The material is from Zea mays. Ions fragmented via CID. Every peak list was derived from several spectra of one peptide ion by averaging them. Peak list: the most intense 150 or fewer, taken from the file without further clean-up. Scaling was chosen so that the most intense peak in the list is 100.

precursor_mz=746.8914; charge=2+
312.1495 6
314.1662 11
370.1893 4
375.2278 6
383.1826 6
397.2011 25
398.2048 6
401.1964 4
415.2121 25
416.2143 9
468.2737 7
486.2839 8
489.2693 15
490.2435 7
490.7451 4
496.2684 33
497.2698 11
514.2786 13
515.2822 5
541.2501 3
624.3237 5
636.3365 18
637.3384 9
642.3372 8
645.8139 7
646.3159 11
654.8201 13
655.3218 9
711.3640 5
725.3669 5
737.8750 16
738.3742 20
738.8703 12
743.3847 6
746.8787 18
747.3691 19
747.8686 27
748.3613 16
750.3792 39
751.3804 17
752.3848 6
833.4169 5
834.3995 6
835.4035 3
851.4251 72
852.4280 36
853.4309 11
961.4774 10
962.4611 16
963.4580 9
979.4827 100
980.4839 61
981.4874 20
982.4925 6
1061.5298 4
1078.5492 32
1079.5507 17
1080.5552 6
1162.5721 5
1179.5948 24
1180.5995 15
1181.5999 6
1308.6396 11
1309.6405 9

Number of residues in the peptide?
It contains 13 residues.

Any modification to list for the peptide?
Modifications to report: none.

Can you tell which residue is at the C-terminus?
Residue: arginine (R).

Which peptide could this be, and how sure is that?
AIETVQTNFNTVR
Match confidence: 99%
Runners-up: n/a

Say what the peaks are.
{"375.2278": "y3 +TVR", "489.2693": "y4 +N", "636.3365": "y5 +F", "750.3792": "y6 +N", "851.4251": "y7 +T", "979.4827": "y8 +Q", "490.2435": "y8++", "1078.5492": "y9 +V", "1179.5948": "y10 +T", "1308.6396": "y11 +E", "654.8201": "y11++", "711.3640": "y12++ +I", "314.1662": "b3 +AIE", "415.2121": "b4 +T", "514.2786": "b5 +V", "642.3372": "b6 +Q", "743.3847": "b7 +T", "833.4169": "y7-H2O", "834.3995": "y7-NH3", "961.4774": "y8-H2O", "962.4611": "y8-NH3", "1061.5298": "y9-NH3", "1162.5721": "y10-NH3", "645.8139": "y11-H2O++", "646.3159": "y11-NH3++", "397.2011": "b4-H2O", "496.2684": "b5-H2O", "624.3237": "b6-H2O", "725.3669": "b7-H2O", "486.2839": "a5", "737.8750": "p-H2O++", "738.3742": "p-NH3++", "746.8787": "p++", "398.2048": "b4-H2O isotope", "416.2143": "b4 isotope", "490.7451": "y8++ isotope", "497.2698": "b5-H2O isotope", "515.2822": "b5 isotope", "637.3384": "y5 isotope", "655.3218": "y11++ isotope", "738.8703": "p-NH3++ isotope", "747.3691": "p++ isotope", "747.8686": "p++ 2nd isotope", "748.3613": "p++ 3rd isotope", "751.3804": "y6 isotope", "752.3848": "y6 2nd isotope", "835.4035": "y7-NH3 isotope", "852.4280": "y7 isotope", "853.4309": "y7 2nd isotope", "963.4580": "y8-NH3 isotope", "980.4839": "y8 isotope", "981.4874": "y8 2nd isotope", "982.4925": "y8 3rd isotope", "1079.5507": "y9 isotope", "1080.5552": "y9 2nd isotope", "1180.5995": "y10 isotope", "1181.5999": "y10 2nd isotope", "1309.6405": "y11 isotope"}